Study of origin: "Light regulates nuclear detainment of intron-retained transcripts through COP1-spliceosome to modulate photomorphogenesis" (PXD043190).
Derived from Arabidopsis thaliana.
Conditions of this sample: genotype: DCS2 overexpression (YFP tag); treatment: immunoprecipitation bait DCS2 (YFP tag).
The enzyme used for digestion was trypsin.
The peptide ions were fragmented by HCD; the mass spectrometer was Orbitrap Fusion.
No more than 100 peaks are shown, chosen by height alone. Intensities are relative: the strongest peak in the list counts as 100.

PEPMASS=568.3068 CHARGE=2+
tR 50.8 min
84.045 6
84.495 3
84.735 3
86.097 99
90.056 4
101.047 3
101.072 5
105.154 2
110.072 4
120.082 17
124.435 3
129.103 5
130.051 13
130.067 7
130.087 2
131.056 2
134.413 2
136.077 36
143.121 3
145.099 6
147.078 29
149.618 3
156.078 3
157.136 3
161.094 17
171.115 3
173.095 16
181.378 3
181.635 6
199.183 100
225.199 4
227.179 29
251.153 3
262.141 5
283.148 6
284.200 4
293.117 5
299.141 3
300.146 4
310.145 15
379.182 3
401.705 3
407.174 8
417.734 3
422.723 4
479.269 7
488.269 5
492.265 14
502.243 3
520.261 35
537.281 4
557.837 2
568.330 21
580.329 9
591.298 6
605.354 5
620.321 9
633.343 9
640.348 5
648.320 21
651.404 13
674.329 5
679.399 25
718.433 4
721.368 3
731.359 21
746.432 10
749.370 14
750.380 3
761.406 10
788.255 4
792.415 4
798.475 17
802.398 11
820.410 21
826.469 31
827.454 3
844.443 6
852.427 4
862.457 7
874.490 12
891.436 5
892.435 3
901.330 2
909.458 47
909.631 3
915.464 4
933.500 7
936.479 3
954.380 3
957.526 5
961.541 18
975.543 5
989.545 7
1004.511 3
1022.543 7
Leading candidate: LLGPDHIQTAA
Reliability: very strong
Elemental formula: C50H82N14O16
Precursor mass error: -3.8 ppm
Explained intensity: 41%
Backbone bonds with an ion: 9 of 10
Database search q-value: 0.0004
Peptide ends: one end was not made by the enzyme
Order taken from the database: P4-D5
Peak assignments: 199.183 a2, 86.097 L/I immonium, 909.458 y9, 227.179 b2, 161.094 y2, 874.490 b8, 746.432 b7, 633.343 b6, 407.174 internal GPDH, 1022.543 y10, 479.269 b9-H2O(2+), 591.298 internal PDHIQ, 84.045 Q-NH3 immonium, 957.526 b9-H2O, 975.543 b9, 891.436 y9-H2O, 101.072 Q immonium, 640.348 y6, 488.269 b9(2+), 262.141 y3, 718.433 a7, 852.427 y8, 90.056 y1, 284.200 b3, 110.072 H immonium, 892.435 y9-H2O iso1, 1004.511 y10-H2O